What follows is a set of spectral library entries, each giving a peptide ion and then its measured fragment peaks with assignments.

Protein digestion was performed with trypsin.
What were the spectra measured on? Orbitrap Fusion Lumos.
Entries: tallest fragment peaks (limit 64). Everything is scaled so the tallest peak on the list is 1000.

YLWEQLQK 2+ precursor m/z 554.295
101.071 [45] Imm-Q
110.071 [17]
120.080 [19]
129.102 [59] y1-H2O
130.065 [17]
130.086 [46] y1-NH3
132.080 [16]
136.076 [970] Imm-Y
141.102 [24]
147.113 [75] y1
159.091 [278] Imm-W
170.060 [45]
185.165 [20]
197.128 [14]
199.180 [45]
204.136 [18]
214.155 [20] int(QL-CO)
227.175 [15]
240.098 [14] int(EQ-H2O)
240.134 [29]
242.149 [76] int(QL)
249.159 [847] a2
253.093 [42]
257.163 [60]
258.108 [33] int(EQ)
258.145 [99] y2-NH3
272.173 [48] int(LW-CO)
275.171 [90] y2
277.154 [182] b2
300.169 [27] int(LW)
302.149 [14]
316.129 [75] int(WE)
352.198 [15]
353.181 [49]
370.206 [37] int(QLQ)
371.188 [23]
388.256 [124] y3
399.193 [14]
416.220 [22] y6²⁺
418.211 [16]
427.160 [22]
432.217 [15]
444.187 [186] int(WEQ)
498.302 [44] y4-H2O
499.291 [72] y4-NH3
516.314 [153] y4
529.275 [28]
540.251 [16]
557.270 [104] int(LWEQ)
574.294 [28]
610.318 [18]
623.305 [27]
627.344 [87] y5-H2O
640.292 [31]
645.356 [305] y5
668.303 [27]
685.330 [56]
753.374 [43]
814.406 [214] y6-NH3
831.434 [1000] y6
864.413 [22]
881.434 [29]
922.413 [19]
944.520 [162] y7
Conf.: confident, 99%